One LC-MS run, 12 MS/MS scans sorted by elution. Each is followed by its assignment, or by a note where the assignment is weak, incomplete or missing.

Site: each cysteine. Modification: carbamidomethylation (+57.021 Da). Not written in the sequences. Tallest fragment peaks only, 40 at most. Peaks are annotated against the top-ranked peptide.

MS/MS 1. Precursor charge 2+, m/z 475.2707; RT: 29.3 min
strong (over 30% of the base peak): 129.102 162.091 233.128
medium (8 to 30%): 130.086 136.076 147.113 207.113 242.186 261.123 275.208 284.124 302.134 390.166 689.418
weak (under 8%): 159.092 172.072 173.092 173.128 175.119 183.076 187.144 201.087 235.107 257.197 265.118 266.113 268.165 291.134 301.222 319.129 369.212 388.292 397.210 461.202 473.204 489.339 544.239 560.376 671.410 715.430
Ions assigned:
147.113,y1 +K
275.208,y2 +K
388.292,y3 +L
489.339,y4 +T
560.376,y5 +A
689.418,y6 +E
261.123,b2 +(+26.02)-AY
390.166,b3 +E
461.202,b4 +A
129.102,y1-H2O
130.086,y1-NH3
257.197,y2-H2O
671.410,y6-H2O
544.239,b5-H2O
233.128,a2
173.092,internal AT
183.076,internal EA-H2O
201.087,internal EA
242.186,internal LK
284.124,internal EAT-H2O
302.134,internal EAT
136.076,imm Y
Likeliest peptide: (+26.02)-AYEATLKK
Match confidence: good, 85%
Mods: an acetaldehyde adduct on the N-terminus | Order not fixed by the main ion series: A1-Y2

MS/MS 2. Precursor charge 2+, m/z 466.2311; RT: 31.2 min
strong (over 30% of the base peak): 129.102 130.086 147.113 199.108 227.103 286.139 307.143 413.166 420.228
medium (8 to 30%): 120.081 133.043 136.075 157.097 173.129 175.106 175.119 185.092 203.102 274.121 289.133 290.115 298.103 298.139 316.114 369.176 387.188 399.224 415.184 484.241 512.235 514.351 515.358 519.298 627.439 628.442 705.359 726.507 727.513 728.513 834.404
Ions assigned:
147.113,y1 +K
307.143,y2 +C
420.228,y3 +L
519.298,y4 +V
705.359,y6 +AD
834.404,y7 +E
227.103,b2 +PE
298.139,b3 +A
413.166,b4 +D
512.235,b5 +V
129.102,y1-H2O
130.086,y1-NH3
289.133,y2-H2O
290.115,y2-NH3
199.108,a2
484.241,a5
274.121,internal LC
286.139,internal ADV
298.103,internal EAD-H2O
316.114,internal EAD
399.224,internal ADVL
415.184,internal EADV
133.043,imm C(cam)
Likeliest peptide: PEADVLCK
Match confidence: firm, 99%
Mods: only the fixed ones | Order not fixed by the main ion series: none

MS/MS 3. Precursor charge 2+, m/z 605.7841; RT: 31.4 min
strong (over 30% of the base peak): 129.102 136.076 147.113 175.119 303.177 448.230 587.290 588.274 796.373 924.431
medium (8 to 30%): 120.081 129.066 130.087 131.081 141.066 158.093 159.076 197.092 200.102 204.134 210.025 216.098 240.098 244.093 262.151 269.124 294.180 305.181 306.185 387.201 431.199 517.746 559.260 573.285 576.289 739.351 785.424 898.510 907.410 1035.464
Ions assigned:
175.119,y1 +R
262.151,y2 +S
448.230,y3 +W
576.289,y4 +Q
739.351,y5 +Y
796.373,y6 +G
924.431,y7 +Q
159.076,b2 +AS
158.093,y1-NH3
431.199,y3-NH3
559.260,y4-NH3
907.410,y7-NH3
1035.464,y8-NH3
517.746,y8-H2O++
141.066,b2-H2O
269.124,b3-H2O
131.081,a2
216.098,internal SQ
136.076,imm Y
Likeliest peptide: ASQQGYQWSR
Match confidence: firm, 99%
Mods: none | Order not fixed by the main ion series: A1-S2

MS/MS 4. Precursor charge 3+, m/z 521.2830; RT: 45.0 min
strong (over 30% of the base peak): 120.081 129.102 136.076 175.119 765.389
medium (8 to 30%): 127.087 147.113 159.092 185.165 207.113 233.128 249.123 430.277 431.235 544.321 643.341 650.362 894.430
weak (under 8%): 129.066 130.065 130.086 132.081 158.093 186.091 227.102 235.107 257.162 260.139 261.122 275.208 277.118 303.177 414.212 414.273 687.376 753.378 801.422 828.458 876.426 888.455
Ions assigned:
175.119,y1 +R
303.177,y2 +Q
431.235,y3 +Q
544.321,y4 +L
687.376,y5 +E(+14.02)
801.422,y6 +N
888.455,y7 +S
414.273,b4
158.093,y1-NH3
414.212,y3-NH3
136.076,imm Y
Likeliest peptide: TKLAPYSNE(+14.02)LQQR
Match confidence: good, 90%
Mods: methylation on E9 | Order not fixed by the main ion series: T1-A4, P5-Y6

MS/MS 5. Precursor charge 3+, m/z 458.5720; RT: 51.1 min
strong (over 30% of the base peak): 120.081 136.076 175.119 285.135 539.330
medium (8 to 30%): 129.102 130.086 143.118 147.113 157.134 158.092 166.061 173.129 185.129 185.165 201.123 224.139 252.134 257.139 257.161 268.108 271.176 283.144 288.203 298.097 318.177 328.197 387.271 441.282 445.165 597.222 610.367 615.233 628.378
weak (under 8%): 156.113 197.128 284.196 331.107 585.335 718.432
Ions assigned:
175.119,y1 +R
288.203,y2 +L
387.271,y3 +V
628.378,y6 +AST(-18.01)
285.135,b2 +FH
445.165,b3 +C
158.092,y1-NH3
271.176,y2-NH3
539.330,y5-H2O
610.367,y6-H2O
615.233,b5-H2O
257.139,a2
157.134,internal LA-CO
185.129,internal LA
298.097,internal HC
120.081,imm F
Likeliest peptide: FHCSTLAST(-18.01)VLR
Match confidence: tentative, 55%
Other possibilities: FHCSTLAS(-18.01)TVLR - speculative, 30%

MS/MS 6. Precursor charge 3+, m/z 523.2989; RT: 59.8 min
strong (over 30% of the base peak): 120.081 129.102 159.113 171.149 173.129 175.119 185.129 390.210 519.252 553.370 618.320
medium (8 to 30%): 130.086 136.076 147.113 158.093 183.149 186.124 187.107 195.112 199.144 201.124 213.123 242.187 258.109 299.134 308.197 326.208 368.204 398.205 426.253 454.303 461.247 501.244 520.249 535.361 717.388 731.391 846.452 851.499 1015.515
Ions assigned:
175.119,y1 +R
390.210,y4 +GSA
519.252,y5 +E
618.320,y6 +V
717.388,y7 +V
1015.515,y10 +PSN
213.123,b2 +(+26.02)-VS
326.208,b3 +L
454.303,b4 +K
553.370,b5 +V
851.499,b8 +PSN
426.253,b8++
158.093,y1-NH3
501.244,y5-H2O
195.112,b2-H2O
308.197,b3-H2O
535.361,b5-H2O
185.129,a2
171.149,internal VV-CO
173.129,internal SL-CO
199.144,internal VV
201.124,internal SL
242.187,internal LK
299.134,internal PSN
398.205,internal VPSN
Likeliest peptide: (+26.02)-VSLKVPSNVVEGSAR
Match confidence: good, 85%
Mods: an acetaldehyde adduct on the N-terminus | Order not fixed by the main ion series: V1-S2, P6-N8, G12-A14

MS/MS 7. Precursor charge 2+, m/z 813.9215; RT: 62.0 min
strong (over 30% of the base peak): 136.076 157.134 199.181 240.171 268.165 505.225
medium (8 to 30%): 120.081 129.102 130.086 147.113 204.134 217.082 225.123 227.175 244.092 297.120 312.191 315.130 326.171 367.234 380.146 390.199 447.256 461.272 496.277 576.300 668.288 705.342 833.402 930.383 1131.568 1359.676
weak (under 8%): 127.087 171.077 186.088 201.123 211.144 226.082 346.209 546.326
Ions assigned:
147.113,y1 +K
461.272,y5
576.300,y6 +D
705.342,y7 +E
833.402,y8 +Q
1131.568,y11 +ANI
1359.676,y13 +VE
268.165,b2 +(+26.02)-LQ
367.234,b3 +V
496.277,b4 +E
129.102,y1-H2O
130.086,y1-NH3
240.171,a2
297.120,internal EAN-H2O
315.130,internal EAN
Likeliest peptide: (+26.02)-LQVEANIQEDGTGVK
Match confidence: good, 90%
Mods: an acetaldehyde adduct on the N-terminus | Order not fixed by the main ion series: L1-Q2, A5-I7, G11-V14

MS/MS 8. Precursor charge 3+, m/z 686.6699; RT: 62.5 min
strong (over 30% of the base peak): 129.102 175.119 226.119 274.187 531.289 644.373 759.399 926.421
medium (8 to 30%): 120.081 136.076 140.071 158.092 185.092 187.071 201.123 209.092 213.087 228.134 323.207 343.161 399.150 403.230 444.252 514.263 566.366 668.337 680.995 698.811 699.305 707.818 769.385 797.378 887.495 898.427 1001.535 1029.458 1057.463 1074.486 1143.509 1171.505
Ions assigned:
175.119,y1 +R
274.187,y2 +V
403.230,y3 +E
531.289,y4 +Q
644.373,y5 +L
759.399,y6 +D
887.495,y7 +K
444.252,y7++
1001.535,y8 +N
797.378,b7
926.421,b8 +E
1057.463,b9 +M
1171.505,b10 +N
707.818,b12++ +KD
158.092,y1-NH3
514.263,y4-NH3
213.087,b2-H2O
399.150,b4-H2O
668.337,b6-H2O
698.811,b12-H2O++
699.305,b12-NH3++
769.385,a7
898.427,a8
1143.509,a10
680.995,precursor-NH3+++
187.071,internal EG
Likeliest peptide: ETEGLRE(-18.01)EMNKDLQEVR
Match confidence: speculative, 30%
Other possibilities: ETEGLREE(-18.01)MNKDLQEVR - speculative, 20%; ET(-18.01)EGLREEMNKDLQEVR - speculative, 15%; ETE(-18.01)GLREEMNKDLQEVR - speculative, 10%

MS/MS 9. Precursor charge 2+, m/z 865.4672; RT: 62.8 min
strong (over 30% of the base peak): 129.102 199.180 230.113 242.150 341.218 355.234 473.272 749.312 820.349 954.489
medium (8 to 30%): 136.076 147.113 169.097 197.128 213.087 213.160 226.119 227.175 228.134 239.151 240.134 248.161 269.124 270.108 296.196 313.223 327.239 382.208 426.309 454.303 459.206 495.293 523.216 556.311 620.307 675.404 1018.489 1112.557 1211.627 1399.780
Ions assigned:
147.113,y1 +K
675.404,y7
1399.780,y15
230.113,b2 +TQ
1112.557,b12
129.102,y1-H2O
213.087,b2-NH3
Likeliest peptide: TQTPASVEAAVGGTVTIK
Match confidence: tentative, 60%

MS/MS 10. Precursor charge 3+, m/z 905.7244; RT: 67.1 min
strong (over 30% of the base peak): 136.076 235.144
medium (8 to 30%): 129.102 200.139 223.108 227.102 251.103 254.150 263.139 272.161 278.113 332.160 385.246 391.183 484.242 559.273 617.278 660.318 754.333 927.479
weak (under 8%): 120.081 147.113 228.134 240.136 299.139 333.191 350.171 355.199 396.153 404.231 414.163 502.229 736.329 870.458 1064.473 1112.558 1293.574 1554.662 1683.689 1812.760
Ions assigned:
391.183,y3 +KED
617.278,y5 +PE
754.333,y6 +H
1064.473,y8 +FY
1293.574,y10 +TQ
1554.662,y12 +TC
1683.689,y13 +E
1812.760,y14 +E
263.139,b2 +VY
350.171,b3 +S
736.329,y6-H2O
332.160,b3-H2O
235.144,a2
200.139,internal NL-CO
223.108,internal YS-CO
227.102,internal PE
228.134,internal NL
251.103,internal YS
278.113,internal YN
355.199,internal PEK
396.153,internal YSY-H2O
414.163,internal YSY
484.242,internal PEKE
120.081,imm F
136.076,imm Y
Likeliest peptide: VYSYYNLEETCTQFYHPEKED
Match confidence: firm, 99%
Mods: only the fixed ones | Order not fixed by the main ion series: V1-Y2, Y4-L7, T10-C11, T12-Q13, F14-Y15, P17-E18, K19-D21

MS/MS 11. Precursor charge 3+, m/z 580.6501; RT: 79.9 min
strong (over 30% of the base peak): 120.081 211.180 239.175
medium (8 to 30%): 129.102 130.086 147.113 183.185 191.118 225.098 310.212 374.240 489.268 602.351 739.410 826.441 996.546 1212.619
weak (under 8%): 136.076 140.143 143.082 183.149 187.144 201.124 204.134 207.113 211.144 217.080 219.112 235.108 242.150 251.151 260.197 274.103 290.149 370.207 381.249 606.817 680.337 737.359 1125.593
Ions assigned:
147.113,y1 +K
260.197,y2 +L
374.240,y3 +N
489.268,y4 +D
602.351,y5 +L
739.410,y6 +H
370.207,y6++
826.441,y7 +S
996.546,y9 +GL
1125.593,y10 +E
1212.619,y11 +S
606.817,y11++
239.175,b2 +(+26.02)-VL
310.212,b3 +A
381.249,b4 +A
129.102,y1-H2O
130.086,y1-NH3
211.180,a2
143.082,internal AA
191.118,internal AF-CO
201.124,internal LS
207.113,internal FS-CO
217.080,internal SE
219.112,internal AF
225.098,internal SH
235.108,internal FS
251.151,internal HL
274.103,internal SEG
290.149,internal AAF
120.081,imm F
Likeliest peptide: (+26.02)-VLAAFSEGLSHLDNLK
Match confidence: good, 85%
Mods: an acetaldehyde adduct on the N-terminus | Order not fixed by the main ion series: V1-L2, G8-L9

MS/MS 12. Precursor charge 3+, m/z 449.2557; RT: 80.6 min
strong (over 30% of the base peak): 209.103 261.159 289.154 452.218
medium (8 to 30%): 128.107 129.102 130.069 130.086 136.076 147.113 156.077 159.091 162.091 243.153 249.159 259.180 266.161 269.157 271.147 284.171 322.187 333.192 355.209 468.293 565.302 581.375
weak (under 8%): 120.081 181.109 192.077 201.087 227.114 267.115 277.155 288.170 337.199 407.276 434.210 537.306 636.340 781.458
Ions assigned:
147.113,y1 +K
284.171,y2 +H
355.209,y3 +A
468.293,y4 +L
581.375,y5 +L
781.458,y7 +AE
289.154,b2 +(+26.02)-YV
452.218,b3 +Y
565.302,b4 +I
636.340,b5 +A
129.102,y1-H2O
130.086,y1-NH3
266.161,y2-H2O
337.199,y3-H2O
271.147,b2-H2O
434.210,b3-H2O
162.091,a1
261.159,a2
537.306,a4
181.109,internal AH-CO
201.087,internal AE
209.103,internal AH
249.159,internal YI-CO
277.155,internal YI
322.187,internal LAH
136.076,imm Y
Likeliest peptide: (+26.02)-YVYIAELLAHK
Match confidence: good, 85%
Mods: an acetaldehyde adduct on the N-terminus | Order not fixed by the main ion series: Y1-V2

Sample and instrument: Protease used: trypsin. The mass spectrometer was Q Exactive.